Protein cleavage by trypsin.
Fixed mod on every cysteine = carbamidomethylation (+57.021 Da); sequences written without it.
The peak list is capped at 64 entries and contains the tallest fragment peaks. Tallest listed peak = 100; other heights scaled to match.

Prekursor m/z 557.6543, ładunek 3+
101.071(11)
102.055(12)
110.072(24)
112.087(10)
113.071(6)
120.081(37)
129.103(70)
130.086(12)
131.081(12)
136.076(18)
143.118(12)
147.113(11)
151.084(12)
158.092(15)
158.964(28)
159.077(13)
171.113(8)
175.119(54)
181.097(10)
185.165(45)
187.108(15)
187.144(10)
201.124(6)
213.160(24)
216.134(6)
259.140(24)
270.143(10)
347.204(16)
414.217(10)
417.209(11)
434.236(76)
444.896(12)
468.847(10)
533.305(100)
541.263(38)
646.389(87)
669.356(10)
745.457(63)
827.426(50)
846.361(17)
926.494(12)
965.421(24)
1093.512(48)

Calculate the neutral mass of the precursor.
M = (m/z − 1.00728) × 3 = 1669.941 Da.

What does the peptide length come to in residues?
It has 16 residues.

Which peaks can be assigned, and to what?
imm R-NH3 112.087; a2 131.081; y1-NH3 158.092; b2 159.077; y1 175.119; internal VI-CO 185.165; internal VS 187.108; internal VI 213.160; internal SK 216.134; y2-NH3 259.140; b3-NH3 270.143; y3 347.204; b8++ 414.217; y4-NH3 417.209; y4 434.236; y5 533.305; internal PTLND 541.263; y6 646.389; y7 745.457; b8 827.426; b9 926.494

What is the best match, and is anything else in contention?
* ASKPTLNDVVIVSATR	99%

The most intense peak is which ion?
The ion observed at m/z 533.305 is y5. It represents the last 5 residues (VSATR), charge 1+.

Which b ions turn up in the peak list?
b2, b8 and b9.

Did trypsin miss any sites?
Zero missed sites.

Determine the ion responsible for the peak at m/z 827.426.
The peak at m/z 827.426 is b8: the first 8 residues (ASKPTLND), charge 1+.